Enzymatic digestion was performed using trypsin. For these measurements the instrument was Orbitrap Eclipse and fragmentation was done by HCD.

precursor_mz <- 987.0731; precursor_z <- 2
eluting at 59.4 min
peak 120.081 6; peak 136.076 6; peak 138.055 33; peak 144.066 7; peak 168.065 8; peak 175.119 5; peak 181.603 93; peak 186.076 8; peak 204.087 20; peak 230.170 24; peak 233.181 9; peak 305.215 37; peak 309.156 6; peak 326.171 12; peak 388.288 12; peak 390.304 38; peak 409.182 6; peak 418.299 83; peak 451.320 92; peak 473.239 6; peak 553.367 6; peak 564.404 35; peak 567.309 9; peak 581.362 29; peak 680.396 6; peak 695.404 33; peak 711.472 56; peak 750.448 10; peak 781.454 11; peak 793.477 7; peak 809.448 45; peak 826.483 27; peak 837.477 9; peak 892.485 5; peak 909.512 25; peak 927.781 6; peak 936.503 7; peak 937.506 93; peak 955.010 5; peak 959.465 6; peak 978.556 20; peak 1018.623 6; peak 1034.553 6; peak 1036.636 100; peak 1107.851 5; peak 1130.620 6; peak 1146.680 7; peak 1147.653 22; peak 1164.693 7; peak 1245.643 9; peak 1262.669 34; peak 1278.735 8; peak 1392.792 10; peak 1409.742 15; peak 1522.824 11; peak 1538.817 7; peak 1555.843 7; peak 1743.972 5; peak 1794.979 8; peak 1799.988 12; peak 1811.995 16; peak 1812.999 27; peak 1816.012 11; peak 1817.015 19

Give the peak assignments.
[(451.320, "y1"), (564.404, "y2"), (711.472, "y3"), (1036.636, "y6"), (1164.693, "y7"), (1278.735, "y8"), (1392.792, "y9"), (1555.843, "y10"), (418.299, "b1"), (581.362, "b2"), (695.404, "b3"), (809.448, "b4"), (937.506, "b5"), (1034.553, "b6"), (1147.653, "b7"), (1262.669, "b8"), (1409.742, "b9"), (1522.824, "b10"), (1018.623, "y6-H2O"), (1146.680, "y7-H2O"), (1538.817, "y10-NH3"), (1130.620, "b7-NH3"), (1245.643, "b8-NH3"), (390.304, "a1"), (553.367, "a2"), (781.454, "a4"), (909.512, "a5"), (978.556, "parent-NH3++"), (326.171, "int(PID)"), (473.239, "int(PIDF)"), (120.081, "imm F"), (136.076, "imm Y"), (305.215, "intact tag")]

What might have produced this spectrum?
(tmtpro)-LYNNQPIDFLK(tmtpro)
Estimated probability: 0.99
Could also be: n/a

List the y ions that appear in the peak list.
y1, y2, y3, y6, y7, y8, y9 and y10.

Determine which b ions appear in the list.
b1, b2, b3, b4, b5, b6, b7, b8, b9 and b10.

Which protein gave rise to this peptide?
Bleomycin hydrolase (Blmh, Q8R016), residues 299 to 309.

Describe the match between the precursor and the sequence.
+1.9 ppm, based on a calculated m/z of 987.0712.